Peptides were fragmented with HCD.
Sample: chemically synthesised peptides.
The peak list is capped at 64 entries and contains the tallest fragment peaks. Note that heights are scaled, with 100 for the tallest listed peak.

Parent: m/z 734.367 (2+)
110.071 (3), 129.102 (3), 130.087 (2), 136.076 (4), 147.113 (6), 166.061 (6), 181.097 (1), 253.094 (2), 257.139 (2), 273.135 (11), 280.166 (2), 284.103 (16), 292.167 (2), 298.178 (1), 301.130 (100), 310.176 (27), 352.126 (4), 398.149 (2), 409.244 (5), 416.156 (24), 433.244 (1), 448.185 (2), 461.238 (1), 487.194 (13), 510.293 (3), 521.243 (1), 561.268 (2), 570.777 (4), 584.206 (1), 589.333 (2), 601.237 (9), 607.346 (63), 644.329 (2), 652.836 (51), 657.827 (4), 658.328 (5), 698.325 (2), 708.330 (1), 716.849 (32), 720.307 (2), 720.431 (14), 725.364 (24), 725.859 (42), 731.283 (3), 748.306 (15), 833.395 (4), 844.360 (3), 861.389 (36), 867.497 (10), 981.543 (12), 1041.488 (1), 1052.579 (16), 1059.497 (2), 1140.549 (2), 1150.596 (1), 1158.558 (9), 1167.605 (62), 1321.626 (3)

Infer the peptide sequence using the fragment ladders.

Charge 2+ and m/z 734.367 put the neutral mass of the precursor at 1466.719 Da.

y ladder, starting at 19.018 for water plus a proton, read from the C-terminus:
y1 147.113: +128.095 = K
y2 310.176: +163.063 = Y
y3 409.244: +99.068 = V
y4 510.293: +101.049 = T
y5 607.346: +97.053 = P
y6 720.431: +113.085 = L/I
y7 867.497: +147.066 = F
y8 981.543: +114.046 = N
y9 1052.579: +71.036 = A
y10 1167.605: +115.026 = D
What is left from the last y ion to MH+: 300.12 = a gap that could be H + Y, or N + W

Reading from the N-terminal end, the b series starts at a proton (1.007):
b2 301.130: +300.123 = a gap that could be H + Y, or N + W
b3 416.156: +115.026 = D
b4 487.194: +71.038 = A
b5 601.237: +114.043 = N
b6 748.306: +147.069 = F
b7 861.389: +113.083 = L/I
b9 1059.497: +198.108 = a gap that could be P + T
b10 1158.558: +99.061 = V
b11 1321.626: +163.068 = Y
Step from the last b ion to MH+ less water: 128.09 = K

Reading, N- to C-terminus: <gap 300.123>DANFLPTVYK (unresolved stretches are given as masses). Read L as L or I.

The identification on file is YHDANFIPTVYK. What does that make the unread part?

300.123 = YH (calculated 300.122)
Calculated mass 1466.719 Da; observed 1466.719 Da.

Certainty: 99%
Peak identities:
b2: 301.130
y5: 607.346
y10: 1167.605
y11++: 652.836
p-NH3++: 725.859
b7: 861.389
y2: 310.176
p-H2O++: 725.364
b3: 416.156
y9: 1052.579
b6: 748.306
y6: 720.431
b4: 487.194
y8: 981.543
a2: 273.135
y7: 867.497
b10: 1158.558
b5: 601.237
y1: 147.113
y3: 409.244
immonium Y: 136.076
a7: 833.395
b10-H2O++: 570.777
b7-NH3: 844.360
b6-NH3: 731.283
b11: 1321.626
immonium H: 110.071
y1-H2O: 129.102
y4: 510.293
y5-H2O: 589.333
internal HD: 253.094
y2-H2O: 292.167
b9: 1059.497
b3-H2O: 398.149
internal PTV-H2O: 280.166
b10-H2O: 1140.549
internal DANF: 448.185
y11-NH3++: 644.329
y1-NH3: 130.087
a6: 720.307
internal PTVY: 461.238
internal PTV: 298.178
b9-H2O: 1041.488
b5-NH3: 584.206
b9-H2O++: 521.243